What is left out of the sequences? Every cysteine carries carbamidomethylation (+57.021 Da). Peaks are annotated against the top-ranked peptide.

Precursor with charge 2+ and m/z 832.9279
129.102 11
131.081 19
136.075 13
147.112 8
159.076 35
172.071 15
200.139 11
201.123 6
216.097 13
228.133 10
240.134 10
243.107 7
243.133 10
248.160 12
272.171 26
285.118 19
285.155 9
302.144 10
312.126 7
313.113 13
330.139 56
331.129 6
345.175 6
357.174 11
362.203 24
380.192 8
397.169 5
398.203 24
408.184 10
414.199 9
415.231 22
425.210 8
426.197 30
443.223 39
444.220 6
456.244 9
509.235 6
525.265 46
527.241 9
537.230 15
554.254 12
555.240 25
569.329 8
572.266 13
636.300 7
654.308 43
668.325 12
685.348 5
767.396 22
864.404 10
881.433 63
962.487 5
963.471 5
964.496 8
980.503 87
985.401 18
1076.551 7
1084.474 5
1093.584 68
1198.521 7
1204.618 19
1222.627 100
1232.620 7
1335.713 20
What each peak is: y1 +K = 147.112, y2 +T = 248.160, y3 +N = 362.203, y4 +Y = 525.265, y5 +E = 654.308, y6 +I = 767.396, y7 +N = 881.433, y8 +V = 980.503, y9 +I = 1093.584, y10 +E = 1222.627, y11 +I = 1335.713, b2 +SA = 159.076, b3 +G = 216.097, b4 +N = 330.139, b5 +I = 443.223, b6 +E = 572.266, b7 +I = 685.348, y1-H2O = 129.102, y3-NH3 = 345.175, y5-H2O = 636.300, y7-NH3 = 864.404, y8-H2O = 962.487, y8-NH3 = 963.471, y9-NH3 = 1076.551, y10-H2O = 1204.618, b4-H2O = 312.126, b4-NH3 = 313.113, b5-H2O = 425.210, b5-NH3 = 426.197, b6-H2O = 554.254, b6-NH3 = 555.240, b7-NH3 = 668.325, a2 = 131.081, a4 = 302.144, a5 = 415.231, int GN = 172.071, int NI-CO = 200.139, int NI = 228.133, int AGN = 243.107, int IE = 243.133, int GNI = 285.155, int NIE = 357.174, int GNIE = 414.199, int EIVN = 456.244, imm Y = 136.075
Possible identities:
* SAGNIEIVNIEYNTK	near certain, 99%
Formula: C72H117N19O26
Monoisotopic mass: 1663.8417 Da
Precursor mass error: -0.3 ppm
Explained intensity: 83%
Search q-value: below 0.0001

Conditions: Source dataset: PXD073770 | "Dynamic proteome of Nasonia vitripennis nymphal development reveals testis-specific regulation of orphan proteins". The sample comes from Nasonia vitripennis. Protein digestion was performed with trypsin. Analysis was carried out on Q Exactive HF.